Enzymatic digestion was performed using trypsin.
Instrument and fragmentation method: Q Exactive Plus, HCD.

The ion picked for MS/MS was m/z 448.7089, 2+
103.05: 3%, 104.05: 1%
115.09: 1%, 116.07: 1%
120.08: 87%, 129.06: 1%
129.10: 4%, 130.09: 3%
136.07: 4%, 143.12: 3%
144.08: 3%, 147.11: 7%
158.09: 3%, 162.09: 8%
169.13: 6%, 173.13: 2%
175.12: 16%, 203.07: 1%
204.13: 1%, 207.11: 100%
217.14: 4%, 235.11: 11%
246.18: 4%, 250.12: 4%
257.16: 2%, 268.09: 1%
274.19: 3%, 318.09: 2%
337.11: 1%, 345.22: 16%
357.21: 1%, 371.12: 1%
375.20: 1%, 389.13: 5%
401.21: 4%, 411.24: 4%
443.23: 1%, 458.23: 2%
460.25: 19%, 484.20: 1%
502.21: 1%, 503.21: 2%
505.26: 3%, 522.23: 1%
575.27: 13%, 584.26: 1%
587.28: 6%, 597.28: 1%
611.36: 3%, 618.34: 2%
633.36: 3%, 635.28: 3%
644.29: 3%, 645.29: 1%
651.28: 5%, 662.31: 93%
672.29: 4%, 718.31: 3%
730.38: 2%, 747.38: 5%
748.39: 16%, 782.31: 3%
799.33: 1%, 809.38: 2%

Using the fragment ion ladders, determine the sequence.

The neutral mass calculated from the precursor m/z 448.7089 and charge 2+ is 895.403 Da.

y series, read from the C-terminus, beginning at water plus a proton (19.018):
y1 175.12: +156.10 = R
y2 274.19: +99.07 = V
y3 345.22: +71.03 = A
y4 460.25: +115.03 = D
y5 575.27: +115.02 = D
y6 662.31: +87.04 = S
y7 809.38: +147.07 = F
Last y -> MH+ (whole peptide): 87.03 = S

It matches SFSDDAVR, which is 895.404 Da by calculation.

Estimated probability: 99%
Matched peaks:
Imm-F 120.08
y1-17 158.09
y1 175.12
internal-SD 203.07
a2 207.11
b2 235.11
y2-17 257.16
y2 274.19
internal-SDD 318.09
y3 345.22
internal-SDDA 389.13
y4-17 443.23
y4 460.25
y5 575.27
y6-18 644.29
y6-17 645.29
y6 662.31
y7 809.38